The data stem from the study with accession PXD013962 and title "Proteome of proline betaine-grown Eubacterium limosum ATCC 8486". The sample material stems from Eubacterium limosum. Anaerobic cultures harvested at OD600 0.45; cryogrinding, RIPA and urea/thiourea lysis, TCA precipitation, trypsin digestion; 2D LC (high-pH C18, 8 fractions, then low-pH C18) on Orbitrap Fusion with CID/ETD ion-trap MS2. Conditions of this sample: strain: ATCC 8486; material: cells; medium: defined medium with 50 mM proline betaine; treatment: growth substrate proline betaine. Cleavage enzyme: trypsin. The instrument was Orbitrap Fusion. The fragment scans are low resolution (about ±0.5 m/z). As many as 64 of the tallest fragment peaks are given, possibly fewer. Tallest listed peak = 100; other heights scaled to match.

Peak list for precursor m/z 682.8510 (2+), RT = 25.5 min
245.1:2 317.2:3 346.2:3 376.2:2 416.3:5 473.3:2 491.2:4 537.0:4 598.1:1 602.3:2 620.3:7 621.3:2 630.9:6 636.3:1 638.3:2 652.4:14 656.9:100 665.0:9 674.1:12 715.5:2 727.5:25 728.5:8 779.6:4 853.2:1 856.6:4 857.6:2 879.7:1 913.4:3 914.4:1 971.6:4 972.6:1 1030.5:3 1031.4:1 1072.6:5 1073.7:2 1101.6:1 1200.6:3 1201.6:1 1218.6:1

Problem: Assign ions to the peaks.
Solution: {"y3+": 317.2, "b3-H2O+": 376.2, "y4+": 416.3, "b4-H2O+": 491.2, "y10++": 537.0, "b5-H2O+": 620.3, "b5-H2O+ M+1": 621.3, "b5+": 638.3, "p-H2O++": 674.1, "y7+": 727.5, "y7+ M+1": 728.5, "y8+": 856.6, "y8+ M+1": 857.6, "y9+": 971.6, "y9+ M+1": 972.6, "b9-H2O+": 1030.5, "b9-H2O+ M+1": 1031.4, "y10+": 1072.6, "y10+ M+1": 1073.7, "b10-H2O+": 1101.6, "b11-H2O+": 1200.6}

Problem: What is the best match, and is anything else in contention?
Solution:
1. EYTDEPTIVAVK (99%)

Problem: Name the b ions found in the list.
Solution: b5.

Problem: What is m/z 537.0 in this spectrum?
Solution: That peak, m/z 537.0, is y10++: the last 10 residues (TDEPTIVAVK), charge 2+.